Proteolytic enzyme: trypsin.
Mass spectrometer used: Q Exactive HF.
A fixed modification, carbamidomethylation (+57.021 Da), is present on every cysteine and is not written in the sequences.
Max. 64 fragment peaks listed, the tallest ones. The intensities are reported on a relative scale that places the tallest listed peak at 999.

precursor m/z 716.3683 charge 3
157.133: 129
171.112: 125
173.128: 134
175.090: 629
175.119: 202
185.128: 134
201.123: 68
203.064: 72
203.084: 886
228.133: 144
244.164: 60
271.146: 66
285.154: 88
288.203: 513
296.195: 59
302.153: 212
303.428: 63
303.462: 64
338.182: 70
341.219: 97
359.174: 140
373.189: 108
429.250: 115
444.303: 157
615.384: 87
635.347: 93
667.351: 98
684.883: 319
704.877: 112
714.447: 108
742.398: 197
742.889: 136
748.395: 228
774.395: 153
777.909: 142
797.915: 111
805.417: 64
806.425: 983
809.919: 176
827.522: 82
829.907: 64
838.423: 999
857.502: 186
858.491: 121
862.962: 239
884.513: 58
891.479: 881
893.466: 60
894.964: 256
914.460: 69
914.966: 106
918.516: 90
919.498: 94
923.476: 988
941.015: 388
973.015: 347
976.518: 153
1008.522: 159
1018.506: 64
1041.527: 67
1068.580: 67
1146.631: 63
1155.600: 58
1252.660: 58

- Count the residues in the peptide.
  Residue count: 20.

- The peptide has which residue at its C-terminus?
  R (arginine).

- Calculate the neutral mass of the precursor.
  2146.083 Da, i.e. (m/z − 1.00728) × 3.

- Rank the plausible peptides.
  MAVGLGADVTM(ox)IDLNADRLR [high]

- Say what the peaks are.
  171.11 (AV internal), 173.13 (VT-CO internal), 175.09 (a2), 175.12 (y1), 201.12 (VT internal), 203.08 (b2), 228.13 (LN internal), 288.20 (y2), 302.15 (b3), 341.22 (AVGL internal), 359.17 (b4), 429.25 (y7++), 444.30 (y3), 635.35 (y11-CH4SO++), 667.35 (y11++), 742.40 (y13-CH4SO++), 774.40 (y13++), 777.91 (y14-CH4SO++), 806.43 (y15-CH4SO++), 809.92 (y14++), 829.91 (y15-NH3++), 838.42 (y15++), 862.96 (y16-CH4SO++), 891.48 (y17-CH4SO++), 894.96 (y16++), 914.97 (y17-NH3++), 923.48 (y17++), 941.02 (y18-CH4SO++), 973.02 (y18++), 1008.52 (y19++), 1068.58 (y9-NH3)

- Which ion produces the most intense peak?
  At m/z 838.423: y15++, corresponding to the last 15 residues (GADVTMIDLNADRLR), charge 2+.

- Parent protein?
  Alanine dehydrogenase (BATR1942_13785, A0ABM5M0W5), residues 184 to 203.